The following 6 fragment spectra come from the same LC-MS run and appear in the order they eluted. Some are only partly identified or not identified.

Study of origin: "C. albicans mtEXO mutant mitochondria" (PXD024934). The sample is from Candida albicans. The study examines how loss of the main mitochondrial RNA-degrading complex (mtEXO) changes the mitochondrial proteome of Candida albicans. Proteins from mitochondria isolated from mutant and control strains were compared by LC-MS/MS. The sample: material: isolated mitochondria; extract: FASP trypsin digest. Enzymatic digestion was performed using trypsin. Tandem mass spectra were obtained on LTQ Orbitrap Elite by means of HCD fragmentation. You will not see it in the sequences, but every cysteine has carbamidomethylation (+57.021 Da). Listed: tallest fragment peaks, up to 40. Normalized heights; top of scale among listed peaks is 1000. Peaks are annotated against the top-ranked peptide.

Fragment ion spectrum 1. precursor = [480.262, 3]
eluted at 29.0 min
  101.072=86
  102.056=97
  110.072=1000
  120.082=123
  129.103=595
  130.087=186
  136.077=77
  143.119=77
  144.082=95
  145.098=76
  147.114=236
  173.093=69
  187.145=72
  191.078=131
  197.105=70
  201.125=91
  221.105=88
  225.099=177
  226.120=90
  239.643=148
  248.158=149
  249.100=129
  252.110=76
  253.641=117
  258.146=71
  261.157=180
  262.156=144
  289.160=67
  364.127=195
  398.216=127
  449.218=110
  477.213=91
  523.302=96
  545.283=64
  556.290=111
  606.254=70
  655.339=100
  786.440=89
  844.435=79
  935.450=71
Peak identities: 102.056 -> immonium E | 110.072 -> immonium H | 120.082 -> immonium F | 129.103 -> y1-H2O | 130.087 -> y1-NH3 | 147.114 -> y1 | 197.105 -> int. SH-CO | 201.125 -> int. IS | 225.099 -> int. SH | 252.110 -> int. HN | 253.641 -> b5-NH3^2+ | 258.146 -> int. GIS | 261.157 -> y2 | 262.156 -> b5^2+ | 289.160 -> b6-NH3^2+ | 398.216 -> y3 | 523.302 -> b5 | 545.283 -> y4 | 655.339 -> y12^2+ | 844.435 -> y7
What it could be:
  KGISHAAEVFHNK isolated at M+1 (99%)
Modified residues: none
Formula: C64H100N20O18
Calculated mass: 1436.7524 Da
Bond coverage: 7 of 12
Organism: Candida albicans

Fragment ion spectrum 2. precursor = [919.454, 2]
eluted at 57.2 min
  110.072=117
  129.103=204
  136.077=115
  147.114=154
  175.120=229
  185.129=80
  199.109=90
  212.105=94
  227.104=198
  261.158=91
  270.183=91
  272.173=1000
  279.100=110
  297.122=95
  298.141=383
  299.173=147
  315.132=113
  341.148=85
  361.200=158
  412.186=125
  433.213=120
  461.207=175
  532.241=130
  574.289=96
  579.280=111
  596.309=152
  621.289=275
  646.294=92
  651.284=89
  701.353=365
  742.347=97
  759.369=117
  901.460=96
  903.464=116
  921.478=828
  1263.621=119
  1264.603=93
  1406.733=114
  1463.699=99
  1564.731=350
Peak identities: 129.103 -> y1-H2O | 147.114 -> y1 | 261.158 -> y2 | 315.132 -> b4-H2O | 574.289 -> b6 | 701.353 -> y6 | 1263.621 -> y12
What it could be:
  GTSSIQSSTSSLPEDVNK isolated at M+1 (90%)
Modified residues: none
Formula: C74H125N21O33
Calculated mass: 1835.8749 Da
Bond coverage: 4 of 17
Organism: Candida albicans

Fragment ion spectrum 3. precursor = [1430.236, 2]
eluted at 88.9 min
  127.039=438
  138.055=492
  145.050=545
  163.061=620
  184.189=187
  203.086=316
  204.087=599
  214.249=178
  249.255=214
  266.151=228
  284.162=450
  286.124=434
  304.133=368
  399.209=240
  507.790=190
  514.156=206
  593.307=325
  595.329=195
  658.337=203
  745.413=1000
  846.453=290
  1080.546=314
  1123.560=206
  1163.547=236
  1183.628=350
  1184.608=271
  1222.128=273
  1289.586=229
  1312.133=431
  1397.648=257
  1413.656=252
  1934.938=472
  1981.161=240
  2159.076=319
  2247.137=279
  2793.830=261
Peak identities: 203.086 -> b2 | 266.151 -> int. PVS-H2O | 284.162 -> int. PVS | 286.124 -> b3-H2O | 304.133 -> b3 | 399.209 -> b4-H2O | 595.329 -> b6-H2O | 745.413 -> y7 | 846.453 -> y8 | 1123.560 -> y22^2+ | 2159.076 -> y21
What it could be:
  MATLPVSPQPSSLAQNSTTTTPATTVEK isolated at M+1 (50%)
  MATLPVSPQPSSLAQN[Deamidated]STTTTPATTVEK (5%)

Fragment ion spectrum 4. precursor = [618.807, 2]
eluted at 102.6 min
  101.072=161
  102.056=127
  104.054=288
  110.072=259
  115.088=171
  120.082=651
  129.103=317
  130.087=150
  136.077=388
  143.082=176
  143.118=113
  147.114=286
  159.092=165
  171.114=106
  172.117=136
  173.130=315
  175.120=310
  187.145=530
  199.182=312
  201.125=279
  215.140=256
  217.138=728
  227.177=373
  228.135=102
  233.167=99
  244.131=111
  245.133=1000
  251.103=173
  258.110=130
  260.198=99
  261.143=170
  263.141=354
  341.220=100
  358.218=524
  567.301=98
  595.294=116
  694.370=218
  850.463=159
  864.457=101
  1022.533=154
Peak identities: 102.056 -> immonium E | 115.088 -> a2 | 120.082 -> immonium F | 143.082 -> b2 | 159.092 -> immonium W | 175.120 -> y1 | 258.110 -> b3 | 694.370 -> y5 | 850.463 -> y7
What it could be:
  AADEGVVSFWR (90%)
Modified residues: none
Formula: C56H81N15O17
Calculated mass: 1235.5935 Da
Bond coverage: 5 of 10
Organism: Candida albicans

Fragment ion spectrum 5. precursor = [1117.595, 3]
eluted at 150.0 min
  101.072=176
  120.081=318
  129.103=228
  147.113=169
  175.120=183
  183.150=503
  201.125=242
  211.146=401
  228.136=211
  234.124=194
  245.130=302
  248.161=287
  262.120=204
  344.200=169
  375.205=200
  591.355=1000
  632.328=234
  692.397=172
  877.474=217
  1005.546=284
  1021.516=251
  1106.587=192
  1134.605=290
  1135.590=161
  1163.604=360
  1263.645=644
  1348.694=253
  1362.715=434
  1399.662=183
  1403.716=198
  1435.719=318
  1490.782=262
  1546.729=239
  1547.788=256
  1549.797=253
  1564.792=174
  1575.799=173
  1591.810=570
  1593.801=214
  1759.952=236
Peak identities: 101.072 -> immonium Q | 120.081 -> immonium F | 129.103 -> y1-H2O | 147.113 -> y1 | 183.150 -> int. PI-CO | 201.125 -> int. LS | 211.146 -> int. PI | 228.136 -> int. VQ | 234.124 -> a2 | 245.130 -> int. PF | 248.161 -> y2 | 262.120 -> b2 | 344.200 -> int. PFV | 375.205 -> b3 | 591.355 -> y5 | 632.328 -> b10^2+ | 692.397 -> y6 | 877.474 -> y8 | 1005.546 -> y10 | 1021.516 -> b8 | 1106.587 -> y11 | 1134.605 -> b9 | 1163.604 -> y12 | 1263.645 -> b10 | 1348.694 -> y14 | 1362.715 -> b11 | 1435.719 -> y15 | 1490.782 -> b12 | 1591.810 -> b13 | 1593.801 -> b30-NH3^2+
What it could be:
  NFLLDRDFLEVQTPILSGQGTGANATPFVTK isolated at M+1 (99%)
Modified residues: none
Formula: C151H237N39O47
Calculated mass: 3348.7354 Da
Bond coverage: 18 of 30
Organism: Candida albicans

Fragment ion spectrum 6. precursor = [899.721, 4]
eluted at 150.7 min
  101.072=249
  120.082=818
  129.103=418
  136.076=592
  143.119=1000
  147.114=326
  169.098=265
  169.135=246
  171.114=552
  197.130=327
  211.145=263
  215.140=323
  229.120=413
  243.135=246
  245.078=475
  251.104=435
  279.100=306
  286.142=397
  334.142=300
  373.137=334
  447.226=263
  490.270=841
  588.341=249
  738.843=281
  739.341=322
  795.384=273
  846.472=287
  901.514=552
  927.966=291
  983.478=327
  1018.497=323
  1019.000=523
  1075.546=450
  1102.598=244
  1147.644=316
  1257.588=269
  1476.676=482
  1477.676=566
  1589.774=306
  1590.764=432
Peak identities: none made
What it could be: no confident match